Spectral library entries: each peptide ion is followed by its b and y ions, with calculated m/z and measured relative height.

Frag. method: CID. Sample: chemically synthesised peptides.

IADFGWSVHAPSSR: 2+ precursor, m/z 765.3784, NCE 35
262.151,2 y2
300.155,6 b3
349.183,2 y3
420.720,2 y8^2
446.236,100 y4
447.224,21 b4
504.245,6 b5
507.246,1 b9^2
513.759,4 y9^2
517.273,75 y5
542.764,12 b10^2
615.804,63 y11^2
634.807,2 b12^2
654.332,90 y6
673.318,48 y12^2
690.325,12 b6
708.836,21 y13^2
753.400,22 y7
777.357,3 b7
840.432,67 y8
876.425,8 b8
1013.484,44 b9
1026.512,20 y9
1083.533,29 y10
1084.521,94 b10
1181.574,1 b11
1230.601,4 y11
1345.628,3 y12
1355.638,2 b13

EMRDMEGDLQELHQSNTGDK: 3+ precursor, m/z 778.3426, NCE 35
262.140,6 y2
266.613,6 b4^2
311.146,6 y6^2
319.161,9 y3
396.654,9 b6^2
417.191,15 b3
420.209,18 y4
425.165,6 b7^2
443.704,33 y8^2
482.679,6 b8^2
500.246,30 y9^2
532.218,12 b4
534.252,15 y5
539.221,6 b9^2
564.768,12 y10^2
603.250,21 b10^2
621.284,58 y6
628.797,12 y11^2
663.259,85 b5
667.771,24 b11^2
685.339,100 y12^2
724.313,36 b12^2
742.852,39 y13^2
749.342,64 y7
771.363,9 y14^2
792.302,33 b6
792.843,15 b13^2
835.884,9 y15^2
849.323,12 b7
856.872,42 b14^2
886.401,61 y8
900.388,27 b15^2
901.405,15 y16^2
957.409,18 b16^2
958.918,12 y17^2
964.350,76 b8
999.485,36 y9
1007.933,6 b17^2
1036.444,9 b18^2
1077.434,27 b9
1093.958,70 b19^2
1102.489,12 y19^2
1128.528,27 y10
1205.493,12 b10
1256.587,6 y11
1334.535,15 b11
1447.619,15 b12

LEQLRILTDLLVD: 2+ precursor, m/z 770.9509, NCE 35
233.113,3 y2
346.197,6 y3
459.281,4 y4
484.277,2 b4
541.814,5 b9^2
574.308,3 y5
598.356,37 b10^2
640.378,12 b5
649.888,2 y11^2
654.898,100 b11^2
675.356,13 y6
704.432,96 b12^2
714.409,11 y12^2
753.462,23 b6
788.440,2 y7
866.546,15 b7
901.524,2 y8
967.594,7 b8
1082.620,11 b9
1195.704,16 b10
1298.768,1 y11
1308.789,14 b11

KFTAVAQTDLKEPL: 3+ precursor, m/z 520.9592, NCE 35
229.155,33 y2
276.171,2 b2
300.192,2 y5^2
309.684,6 b6^2
358.197,3 y3
373.713,16 b7^2
377.218,1 b3
408.229,24 y7^2
424.237,27 b8^2
448.255,3 b4
472.258,10 y8^2
481.751,20 b9^2
486.292,17 y4
507.777,21 y9^2
538.293,3 b10^2
547.324,27 b5
592.830,2 y11^2
599.376,31 y5
602.340,9 b11^2
618.361,13 b6
643.354,2 y12^2
666.862,100 b12^2
714.403,34 y6
715.388,85 b13^2
716.888,43 y13^2
746.420,20 b7
815.451,16 y7
847.467,2 b8

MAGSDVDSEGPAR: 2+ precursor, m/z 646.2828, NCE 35
203.085,7 b2
246.156,1 y2
260.106,11 b3
343.209,12 y3
347.138,7 b4
400.230,51 y4
462.165,23 b5
473.217,1 y9^2
516.733,10 y10^2
529.273,16 y5
545.244,18 y11^2
561.234,23 b6
580.763,26 y12^2
616.305,43 y6
676.261,18 b7
731.332,100 y7
763.293,3 b8
830.400,42 y8
892.335,17 b9
945.427,40 y9
949.357,7 b10
1032.459,23 y10
1046.410,1 b11
1089.481,58 y11
1117.447,7 b12
1160.518,13 y12

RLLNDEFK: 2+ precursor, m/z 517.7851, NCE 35
147.113,1 y1
270.192,2 b2
294.181,49 y2
371.198,2 b6^2
383.277,3 b3
423.224,16 y3
497.319,4 b4
538.251,1 y4
612.346,55 b5
652.294,2 y5
741.389,100 b6
765.378,2 y6
878.462,4 y7
888.457,33 b7

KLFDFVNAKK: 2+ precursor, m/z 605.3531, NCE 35
242.186,9 b2
275.208,4 y2
346.245,4 y3
375.713,3 b6^2
389.255,6 b3
411.229,1 y7^2
432.734,4 b7^2
460.288,14 y4
484.764,10 y8^2
504.282,58 b4
532.300,7 b9^2
541.306,69 y9^2
559.356,15 y5
651.350,8 b5
706.425,76 y6
750.419,17 b6
821.452,36 y7
864.461,9 b7
935.499,36 b8
968.520,100 y8
1063.594,52 b9
1081.604,65 y9

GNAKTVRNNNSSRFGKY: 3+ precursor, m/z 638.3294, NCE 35
243.109,2 b3
364.214,1 b7^2
472.251,2 b5
478.257,2 b9^2
535.279,4 b10^2
536.762,1 y9^2
571.320,1 b6
622.311,1 b12^2
671.834,8 y11^2
700.361,3 b13^2
721.368,12 y12^2
757.399,4 y6
771.892,100 y13^2
773.895,3 b14^2
802.406,3 b15^2
835.940,40 y14^2
841.464,2 b8
844.431,5 y7
866.453,17 b16^2
871.458,26 y15^2
958.474,2 y8

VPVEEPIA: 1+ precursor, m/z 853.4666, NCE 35
296.197,1 b3
300.192,9 y3
425.239,9 b4
429.234,3 y4
554.282,100 b5
558.277,3 y5
651.335,7 b6
754.398,7 y7
764.419,35 b7